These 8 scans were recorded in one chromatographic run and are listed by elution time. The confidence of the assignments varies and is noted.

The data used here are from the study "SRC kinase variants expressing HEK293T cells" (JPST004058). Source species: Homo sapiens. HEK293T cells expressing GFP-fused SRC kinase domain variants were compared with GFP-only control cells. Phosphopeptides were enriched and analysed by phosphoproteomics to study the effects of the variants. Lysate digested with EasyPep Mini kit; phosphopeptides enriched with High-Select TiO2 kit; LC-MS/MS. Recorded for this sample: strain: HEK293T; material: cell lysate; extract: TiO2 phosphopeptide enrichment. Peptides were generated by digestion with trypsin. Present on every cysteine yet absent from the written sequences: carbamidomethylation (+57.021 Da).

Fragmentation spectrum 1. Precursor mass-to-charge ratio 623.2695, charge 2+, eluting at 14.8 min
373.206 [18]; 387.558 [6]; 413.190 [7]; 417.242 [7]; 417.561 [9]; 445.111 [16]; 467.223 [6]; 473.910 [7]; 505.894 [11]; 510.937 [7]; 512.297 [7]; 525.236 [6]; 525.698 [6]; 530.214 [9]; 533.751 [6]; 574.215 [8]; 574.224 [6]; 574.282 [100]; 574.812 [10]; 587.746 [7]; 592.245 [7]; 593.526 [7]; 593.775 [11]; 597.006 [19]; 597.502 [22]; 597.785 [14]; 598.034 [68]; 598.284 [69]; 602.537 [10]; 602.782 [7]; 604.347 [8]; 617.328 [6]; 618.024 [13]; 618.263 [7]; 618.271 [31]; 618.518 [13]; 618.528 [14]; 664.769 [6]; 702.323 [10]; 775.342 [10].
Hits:
- S[+79.9663]VSRS[+79.9663]PVPEK, probability 25%
- SVS[+79.9663]RS[+79.9663]PVPEK, probability 20%
- S[+79.9663]VS[+79.9663]RSPVPEK, probability 10%
Annotated peaks under the best match:
373.206 [18] (y3); 387.558 [6] (none); 413.190 [7] (none); 417.242 [7] (none); 417.561 [9] (none); 445.111 [16] (none); 467.223 [6] (none); 473.910 [7] (none); 505.894 [11] (none); 510.937 [7] (none); 512.297 [7] (none); 525.236 [6] (none); 525.698 [6] (none); 530.214 [9] (none); 533.751 [6] (none); 574.215 [8] (none); 574.224 [6] (none); 574.282 [100] (precursor-H3PO4++); 574.812 [10] (none); 587.746 [7] (none); 592.245 [7] (none); 593.526 [7] (none); 593.775 [11] (none); 597.006 [19] (none); 597.502 [22] (none); 597.785 [14] (none); 598.034 [68] (none); 598.284 [69] (none); 602.537 [10] (none); 602.782 [7] (none); 604.347 [8] (none); 617.328 [6] (none); 618.024 [13] (none); 618.263 [7] (none); 618.271 [31] (none); 618.518 [13] (none); 618.528 [14] (none); 664.769 [6] (none); 702.323 [10] (none); 775.342 [10] (b7-H3PO4).

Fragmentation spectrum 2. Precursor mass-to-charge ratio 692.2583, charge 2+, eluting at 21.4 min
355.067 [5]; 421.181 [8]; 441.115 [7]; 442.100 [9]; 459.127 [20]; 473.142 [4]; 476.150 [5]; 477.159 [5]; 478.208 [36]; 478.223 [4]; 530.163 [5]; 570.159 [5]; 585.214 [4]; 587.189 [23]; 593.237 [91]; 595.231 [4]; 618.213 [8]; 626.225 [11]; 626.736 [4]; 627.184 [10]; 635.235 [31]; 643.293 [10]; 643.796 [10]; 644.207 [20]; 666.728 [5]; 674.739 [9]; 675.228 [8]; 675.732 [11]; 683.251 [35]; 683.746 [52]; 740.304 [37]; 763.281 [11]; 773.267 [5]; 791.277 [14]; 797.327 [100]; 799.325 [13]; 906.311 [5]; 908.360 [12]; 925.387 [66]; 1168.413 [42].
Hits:
- FVS[+79.9663]M[+15.9949]ETDSDEK, probability 55%
Annotated peaks:
355.067 [5] (none); 421.181 [8] (none); 441.115 [7] (none); 442.100 [9] (none); 459.127 [20] (none); 473.142 [4] (none); 476.150 [5] (none); 477.159 [5] (none); 478.208 [36] (y4); 478.223 [4] (none); 530.163 [5] (none); 570.159 [5] (none); 585.214 [4] (none); 587.189 [23] (none); 593.237 [91] (y5); 595.231 [4] (none); 618.213 [8] (none); 626.225 [11] (b5-CH4SO); 626.736 [4] (none); 627.184 [10] (none); 635.235 [31] (none); 643.293 [10] (none); 643.796 [10] (none); 644.207 [20] (none); 666.728 [5] (none); 674.739 [9] (none); 675.228 [8] (none); 675.732 [11] (none); 683.251 [35] (precursor-H2O++); 683.746 [52] (precursor-NH3++); 740.304 [37] (none); 763.281 [11] (none); 773.267 [5] (b6-H2O); 791.277 [14] (b6); 797.327 [100] (none); 799.325 [13] (none); 906.311 [5] (b7); 908.360 [12] (none); 925.387 [66] (none); 1168.413 [42] (none).

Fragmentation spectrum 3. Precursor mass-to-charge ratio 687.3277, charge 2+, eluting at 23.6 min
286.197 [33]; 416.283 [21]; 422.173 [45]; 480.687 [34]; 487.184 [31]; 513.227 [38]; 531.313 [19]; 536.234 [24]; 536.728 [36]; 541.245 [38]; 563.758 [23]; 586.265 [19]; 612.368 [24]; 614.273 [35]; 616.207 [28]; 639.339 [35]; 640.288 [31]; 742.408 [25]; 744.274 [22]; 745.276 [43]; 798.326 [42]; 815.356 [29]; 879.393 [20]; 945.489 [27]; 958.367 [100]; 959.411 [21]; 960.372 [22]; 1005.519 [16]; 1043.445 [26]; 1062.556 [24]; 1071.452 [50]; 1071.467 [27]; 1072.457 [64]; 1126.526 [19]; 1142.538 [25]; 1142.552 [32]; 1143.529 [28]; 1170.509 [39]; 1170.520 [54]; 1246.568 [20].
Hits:
- SRY[+79.9663]EQVDLVGK, probability 99%
Modifications: phosphorylation on Y3 | Intensity explained: 38%
Annotated peaks:
286.197 [33] (none); 416.283 [21] (y4); 422.173 [45] (b6++); 480.687 [34] (none); 487.184 [31] (none); 513.227 [38] (none); 531.313 [19] (y5); 536.234 [24] (b8++); 536.728 [36] (none); 541.245 [38] (none); 563.758 [23] (none); 586.265 [19] (none); 612.368 [24] (y6-H2O); 614.273 [35] (b10++); 616.207 [28] (b4); 639.339 [35] (none); 640.288 [31] (none); 742.408 [25] (none); 744.274 [22] (b5); 745.276 [43] (none); 798.326 [42] (none); 815.356 [29] (none); 879.393 [20] (none); 945.489 [27] (none); 958.367 [100] (b7); 959.411 [21] (none); 960.372 [22] (none); 1005.519 [16] (none); 1043.445 [26] (none); 1062.556 [24] (none); 1071.452 [50] (b8); 1071.467 [27] (none); 1072.457 [64] (b8 M+1); 1126.526 [19] (none); 1142.538 [25] (none); 1142.552 [32] (none); 1143.529 [28] (none); 1170.509 [39] (none); 1170.520 [54] (b9); 1246.568 [20] (none).

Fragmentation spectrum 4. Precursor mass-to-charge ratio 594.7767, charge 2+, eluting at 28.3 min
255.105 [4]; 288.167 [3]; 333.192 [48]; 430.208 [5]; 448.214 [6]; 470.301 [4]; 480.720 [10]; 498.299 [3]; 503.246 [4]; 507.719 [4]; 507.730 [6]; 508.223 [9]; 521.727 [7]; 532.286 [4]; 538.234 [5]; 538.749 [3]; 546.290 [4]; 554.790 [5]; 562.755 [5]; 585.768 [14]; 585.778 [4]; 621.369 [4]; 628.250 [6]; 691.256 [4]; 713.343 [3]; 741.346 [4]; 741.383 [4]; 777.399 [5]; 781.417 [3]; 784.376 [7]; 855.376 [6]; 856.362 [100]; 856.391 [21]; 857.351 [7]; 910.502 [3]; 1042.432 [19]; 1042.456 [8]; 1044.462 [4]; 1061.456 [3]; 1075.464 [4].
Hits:
- IDRLY[+79.9663]DWK, probability 99%
Modifications: phosphorylation on Y5 | Intensity explained: 64%
Annotated peaks:
255.105 [4] (none); 288.167 [3] (none); 333.192 [48] (y2); 430.208 [5] (y3-H2O); 448.214 [6] (y3); 470.301 [4] (none); 480.720 [10] (y6++); 498.299 [3] (b4); 503.246 [4] (none); 507.719 [4] (none); 507.730 [6] (none); 508.223 [9] (none); 521.727 [7] (b7++); 532.286 [4] (none); 538.234 [5] (y7++); 538.749 [3] (none); 546.290 [4] (none); 554.790 [5] (none); 562.755 [5] (none); 585.768 [14] (precursor-H2O++); 585.778 [4] (none); 621.369 [4] (none); 628.250 [6] (internal DRLY[+79.9663]); 691.256 [4] (y4); 713.343 [3] (a5); 741.346 [4] (b5); 741.383 [4] (none); 777.399 [5] (none); 781.417 [3] (none); 784.376 [7] (none); 855.376 [6] (none); 856.362 [100] (b6); 856.391 [21] (none); 857.351 [7] (none); 910.502 [3] (none); 1042.432 [19] (b7); 1042.456 [8] (none); 1044.462 [4] (none); 1061.456 [3] (none); 1075.464 [4] (y7).

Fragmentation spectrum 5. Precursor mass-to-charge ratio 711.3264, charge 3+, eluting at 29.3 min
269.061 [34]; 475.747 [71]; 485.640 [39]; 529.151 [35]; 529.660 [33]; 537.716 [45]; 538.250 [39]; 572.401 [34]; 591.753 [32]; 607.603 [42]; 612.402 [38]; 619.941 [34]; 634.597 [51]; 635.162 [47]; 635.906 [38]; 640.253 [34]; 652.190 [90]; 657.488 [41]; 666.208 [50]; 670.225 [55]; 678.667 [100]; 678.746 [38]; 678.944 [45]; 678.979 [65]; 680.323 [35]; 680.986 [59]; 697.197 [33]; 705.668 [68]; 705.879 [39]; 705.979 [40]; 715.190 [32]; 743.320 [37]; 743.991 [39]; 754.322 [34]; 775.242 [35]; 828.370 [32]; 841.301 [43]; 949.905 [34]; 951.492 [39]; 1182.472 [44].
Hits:
- RNDNSILHPLGTCS[+79.9663]PQDK, probability 55%
- RNDNSILHPLGT[+79.9663]CSPQDK, probability 5%
Annotated peaks under the best match:
269.061 [34] (none); 475.747 [71] (b8++); 485.640 [39] (none); 529.151 [35] (none); 529.660 [33] (none); 537.716 [45] (none); 538.250 [39] (none); 572.401 [34] (none); 591.753 [32] (y10++); 607.603 [42] (none); 612.402 [38] (none); 619.941 [34] (none); 634.597 [51] (none); 635.162 [47] (none); 635.906 [38] (none); 640.253 [34] (none); 652.190 [90] (none); 657.488 [41] (none); 666.208 [50] (none); 670.225 [55] (none); 678.667 [100] (precursor-H3PO4+++); 678.746 [38] (none); 678.944 [45] (none); 678.979 [65] (none); 680.323 [35] (none); 680.986 [59] (none); 697.197 [33] (none); 705.668 [68] (none); 705.879 [39] (none); 705.979 [40] (none); 715.190 [32] (none); 743.320 [37] (none); 743.991 [39] (none); 754.322 [34] (none); 775.242 [35] (none); 828.370 [32] (none); 841.301 [43] (none); 949.905 [34] (none); 951.492 [39] (none); 1182.472 [44] (y10).

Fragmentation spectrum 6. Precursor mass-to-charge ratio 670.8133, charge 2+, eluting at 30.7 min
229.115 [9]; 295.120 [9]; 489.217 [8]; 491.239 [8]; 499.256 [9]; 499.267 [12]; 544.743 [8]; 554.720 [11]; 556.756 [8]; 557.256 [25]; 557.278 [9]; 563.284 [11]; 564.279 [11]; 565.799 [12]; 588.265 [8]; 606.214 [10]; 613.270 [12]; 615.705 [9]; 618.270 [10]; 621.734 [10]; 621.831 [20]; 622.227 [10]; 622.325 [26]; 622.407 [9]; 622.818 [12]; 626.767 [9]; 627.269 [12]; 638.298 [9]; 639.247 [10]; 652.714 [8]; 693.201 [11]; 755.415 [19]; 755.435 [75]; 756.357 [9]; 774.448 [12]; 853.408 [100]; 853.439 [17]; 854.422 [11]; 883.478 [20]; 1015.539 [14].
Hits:
- VEMQPTELVS[+79.9663]K, probability 75%
- VEMQPT[+79.9663]ELVSK, probability 15%
Annotated peaks under the best match:
229.115 [9] (b2); 295.120 [9] (none); 489.217 [8] (none); 491.239 [8] (y8++); 499.256 [9] (none); 499.267 [12] (none); 544.743 [8] (none); 554.720 [11] (none); 556.756 [8] (y9++); 557.256 [25] (none); 557.278 [9] (none); 563.284 [11] (none); 564.279 [11] (none); 565.799 [12] (none); 588.265 [8] (none); 606.214 [10] (none); 613.270 [12] (none); 615.705 [9] (none); 618.270 [10] (none); 621.734 [10] (none); 621.831 [20] (precursor-H3PO4++); 622.227 [10] (none); 622.325 [26] (none); 622.407 [9] (none); 622.818 [12] (none); 626.767 [9] (none); 627.269 [12] (none); 638.298 [9] (none); 639.247 [10] (none); 652.714 [8] (none); 693.201 [11] (none); 755.415 [19] (none); 755.435 [75] (y7-H3PO4); 756.357 [9] (y6); 774.448 [12] (none); 853.408 [100] (y7); 853.439 [17] (none); 854.422 [11] (none); 883.478 [20] (y8-H3PO4); 1015.539 [14] (none).

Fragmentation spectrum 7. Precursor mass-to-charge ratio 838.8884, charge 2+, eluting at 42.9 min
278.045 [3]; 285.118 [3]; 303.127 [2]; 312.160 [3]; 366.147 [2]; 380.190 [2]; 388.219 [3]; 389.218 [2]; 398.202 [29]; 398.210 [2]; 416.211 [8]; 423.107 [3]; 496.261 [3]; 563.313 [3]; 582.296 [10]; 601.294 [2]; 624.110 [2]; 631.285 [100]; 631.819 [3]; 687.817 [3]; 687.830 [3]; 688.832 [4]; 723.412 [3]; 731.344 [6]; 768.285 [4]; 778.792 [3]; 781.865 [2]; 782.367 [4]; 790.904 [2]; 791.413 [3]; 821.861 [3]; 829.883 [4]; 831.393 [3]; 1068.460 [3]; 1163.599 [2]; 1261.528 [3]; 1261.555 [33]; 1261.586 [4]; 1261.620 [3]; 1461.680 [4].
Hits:
- NTSLPPLWS[+79.9663]PEAER, probability 99%
Modifications: phosphorylation on S9 | Intensity explained: 78%
Annotated peaks:
278.045 [3] (none); 285.118 [3] (b3-H2O); 303.127 [2] (b3); 312.160 [3] (none); 366.147 [2] (none); 380.190 [2] (none); 388.219 [3] (a4); 389.218 [2] (none); 398.202 [29] (b4-H2O); 398.210 [2] (none); 416.211 [8] (b4); 423.107 [3] (none); 496.261 [3] (none); 563.313 [3] (none); 582.296 [10] (y10-H3PO4++); 601.294 [2] (y5); 624.110 [2] (none); 631.285 [100] (y10++); 631.819 [3] (none); 687.817 [3] (none); 687.830 [3] (y11++); 688.832 [4] (none); 723.412 [3] (b7); 731.344 [6] (y12++); 768.285 [4] (y6); 778.792 [3] (none); 781.865 [2] (y13++); 782.367 [4] (y13++ M+1); 790.904 [2] (none); 791.413 [3] (none); 821.861 [3] (none); 829.883 [4] (precursor-H2O++); 831.393 [3] (none); 1068.460 [3] (none); 1163.599 [2] (y10-H3PO4); 1261.528 [3] (none); 1261.555 [33] (y10); 1261.586 [4] (none); 1261.620 [3] (none); 1461.680 [4] (y12).

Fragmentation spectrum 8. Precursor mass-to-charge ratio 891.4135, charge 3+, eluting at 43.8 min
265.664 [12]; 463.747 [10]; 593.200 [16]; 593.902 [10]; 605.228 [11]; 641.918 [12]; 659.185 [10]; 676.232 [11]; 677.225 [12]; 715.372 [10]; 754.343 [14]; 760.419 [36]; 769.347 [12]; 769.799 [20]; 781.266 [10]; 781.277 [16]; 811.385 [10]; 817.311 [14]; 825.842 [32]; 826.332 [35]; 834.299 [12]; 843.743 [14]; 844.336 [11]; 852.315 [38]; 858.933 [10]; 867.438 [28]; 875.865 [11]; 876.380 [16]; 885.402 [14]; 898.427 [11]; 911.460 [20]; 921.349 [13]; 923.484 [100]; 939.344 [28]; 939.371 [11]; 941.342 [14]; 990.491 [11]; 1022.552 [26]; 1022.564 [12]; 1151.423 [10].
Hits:
- QAS[+79.9663]PETSASPDGSQNLVYETELLR, probability 85%
Modifications: phosphorylation on S3 | Intensity explained: 50%
Annotated peaks:
265.664 [12] (none); 463.747 [10] (none); 593.200 [16] (b5); 593.902 [10] (none); 605.228 [11] (none); 641.918 [12] (none); 659.185 [10] (none); 676.232 [11] (b6-H2O); 677.225 [12] (none); 715.372 [10] (none); 754.343 [14] (b8-H3PO4); 760.419 [36] (y6); 769.347 [12] (none); 769.799 [20] (none); 781.266 [10] (none); 781.277 [16] (b7); 811.385 [10] (none); 817.311 [14] (none); 825.842 [32] (none); 826.332 [35] (none); 834.299 [12] (b8-H2O); 843.743 [14] (none); 844.336 [11] (none); 852.315 [38] (b8); 858.933 [10] (y15-NH3++); 867.438 [28] (y15++); 875.865 [11] (none); 876.380 [16] (none); 885.402 [14] (precursor-H2O+++); 898.427 [11] (none); 911.460 [20] (none); 921.349 [13] (none); 923.484 [100] (y7); 939.344 [28] (b9); 939.371 [11] (none); 941.342 [14] (none); 990.491 [11] (none); 1022.552 [26] (y8); 1022.564 [12] (none); 1151.423 [10] (b11).